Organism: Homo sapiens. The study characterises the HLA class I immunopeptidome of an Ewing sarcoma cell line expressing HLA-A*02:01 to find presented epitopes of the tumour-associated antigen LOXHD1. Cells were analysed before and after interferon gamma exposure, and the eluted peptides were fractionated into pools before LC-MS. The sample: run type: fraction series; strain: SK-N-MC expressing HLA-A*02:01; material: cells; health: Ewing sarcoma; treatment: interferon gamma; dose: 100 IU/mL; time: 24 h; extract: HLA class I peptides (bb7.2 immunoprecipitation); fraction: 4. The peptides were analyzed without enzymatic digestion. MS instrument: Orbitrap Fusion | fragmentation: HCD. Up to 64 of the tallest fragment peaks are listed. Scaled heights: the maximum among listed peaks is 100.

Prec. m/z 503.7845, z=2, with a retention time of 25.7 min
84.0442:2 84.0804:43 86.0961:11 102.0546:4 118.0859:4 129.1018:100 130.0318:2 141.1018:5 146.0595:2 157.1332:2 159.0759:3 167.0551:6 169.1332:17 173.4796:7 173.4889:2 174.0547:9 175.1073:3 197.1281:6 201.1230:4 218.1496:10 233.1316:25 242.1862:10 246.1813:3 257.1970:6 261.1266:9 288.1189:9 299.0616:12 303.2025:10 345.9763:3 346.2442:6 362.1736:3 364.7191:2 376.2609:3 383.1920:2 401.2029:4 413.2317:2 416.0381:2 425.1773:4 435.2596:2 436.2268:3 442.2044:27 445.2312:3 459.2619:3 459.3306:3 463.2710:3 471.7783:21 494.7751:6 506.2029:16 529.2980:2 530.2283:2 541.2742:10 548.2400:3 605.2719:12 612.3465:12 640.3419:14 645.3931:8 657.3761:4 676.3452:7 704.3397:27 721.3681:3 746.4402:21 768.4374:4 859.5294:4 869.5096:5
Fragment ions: 218.1496 -> y2+ +KA | 346.2442 -> y3+ +K | 459.3306 -> y4+ +L | 645.3931 -> y6+ +GE | 746.4402 -> y7+ +T | 859.5294 -> y8+ +L | 261.1266 -> b2+ +M(ox)L | 362.1736 -> b3+ +T | 548.2400 -> b5+ +GE | 459.2619 -> b8++ +LKK | 201.1230 -> y2-NH3+ | 364.7191 -> y7-H2O++ | 197.1281 -> b2-CH4SO+ | 530.2283 -> b5-H2O+ | 233.1316 -> a2+ | 494.7751 -> precursor-H2O++ | 288.1189 -> TGE internal | 401.2029 -> LTGE internal | 84.0442 -> immonium E-H2O | 84.0804 -> immonium K-NH3 | 86.0961 -> immonium L/I | 102.0546 -> immonium E
Best match: M(ox)LTGELKKA
Conf.: 99%
Monoisotopic mass: 1005.5529 Da
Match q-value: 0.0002
Source protein: Tryptophan--tRNA ligase, cytoplasmic (WARS1, P23381)
Taxon: Homo sapiens
Order taken from the database: G4-E5
Probably co-isolated: RM(ox)SDVVKGV/2 at m/z 503.77, with 118.0859 -> y1+ | 175.1073 -> y2+ | 303.2025 -> y3+ | 506.2029 -> b4+ | 605.2719 -> b5+ | 704.3397 -> b6+